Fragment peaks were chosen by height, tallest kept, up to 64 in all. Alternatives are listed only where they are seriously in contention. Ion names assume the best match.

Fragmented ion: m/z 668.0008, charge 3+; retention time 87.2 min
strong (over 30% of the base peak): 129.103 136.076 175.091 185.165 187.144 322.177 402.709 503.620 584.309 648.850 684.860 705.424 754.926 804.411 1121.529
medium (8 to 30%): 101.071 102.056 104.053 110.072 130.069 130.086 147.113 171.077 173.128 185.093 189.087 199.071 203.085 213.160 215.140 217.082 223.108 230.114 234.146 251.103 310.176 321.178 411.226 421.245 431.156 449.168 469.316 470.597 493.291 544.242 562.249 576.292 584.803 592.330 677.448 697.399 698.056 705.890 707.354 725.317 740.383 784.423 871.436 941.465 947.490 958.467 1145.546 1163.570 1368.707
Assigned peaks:
y1 +K: 147.113
y2 +Y: 310.176
y3 +T: 411.226
y11: 1368.707
y11++: 684.860
b2 +MA: 203.085
y1-H2O: 129.103
y1-NH3: 130.086
y12-NH3++: 740.383
a2: 175.091
Imm-Q: 101.071
Imm-M: 104.053
Imm-H: 110.072
Imm-Y: 136.076
Sequence: MATTTQPMTQHLHITYK (80%); else something unlisted (20%)
Precursor neutral mass: 2000.981 Da

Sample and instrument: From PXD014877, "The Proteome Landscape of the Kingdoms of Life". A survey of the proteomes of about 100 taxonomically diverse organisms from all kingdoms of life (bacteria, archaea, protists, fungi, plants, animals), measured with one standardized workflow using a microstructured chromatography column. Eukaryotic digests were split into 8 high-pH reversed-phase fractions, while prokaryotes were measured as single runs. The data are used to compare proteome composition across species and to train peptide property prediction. Sample conditions: organism: Gallus gallus; fraction: high-pH fraction 7. Protein digestion was performed with trypsin. Fragmentation: HCD; instrument: Q Exactive.